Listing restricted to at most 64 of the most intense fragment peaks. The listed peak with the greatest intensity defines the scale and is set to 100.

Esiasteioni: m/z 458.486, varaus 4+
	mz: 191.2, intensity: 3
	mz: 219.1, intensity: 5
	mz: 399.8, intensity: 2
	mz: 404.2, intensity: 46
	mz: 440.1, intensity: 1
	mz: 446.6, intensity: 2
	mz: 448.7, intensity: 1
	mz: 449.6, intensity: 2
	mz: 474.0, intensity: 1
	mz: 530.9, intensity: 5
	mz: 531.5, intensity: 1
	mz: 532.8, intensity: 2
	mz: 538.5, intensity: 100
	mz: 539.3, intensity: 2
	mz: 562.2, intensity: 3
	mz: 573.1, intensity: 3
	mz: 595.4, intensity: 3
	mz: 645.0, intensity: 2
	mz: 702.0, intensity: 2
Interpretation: FAPINVENSEENRRR - 0.99
Modifications: none | Theoretical neutral mass: 1829.9133 Da | Share of listed intensity explained: 64% | Measured neutral mass: 1829.915 Da
Identified fragments:
m/z 191.2: a_2
m/z 219.1: b_2
m/z 530.9: y_8++
m/z 538.5: y_13+++
m/z 562.2: y_14+++
m/z 595.4: y_9++

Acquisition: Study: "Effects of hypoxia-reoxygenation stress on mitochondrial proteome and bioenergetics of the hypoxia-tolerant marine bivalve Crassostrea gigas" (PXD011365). The sample derives from Magallana gigas. Experimental condition: material: gill mitochondria. Enzyme used for proteolysis: trypsin. Ions fragmented via CID. Fragments were measured at unit resolution, so match them within 0.5 m/z.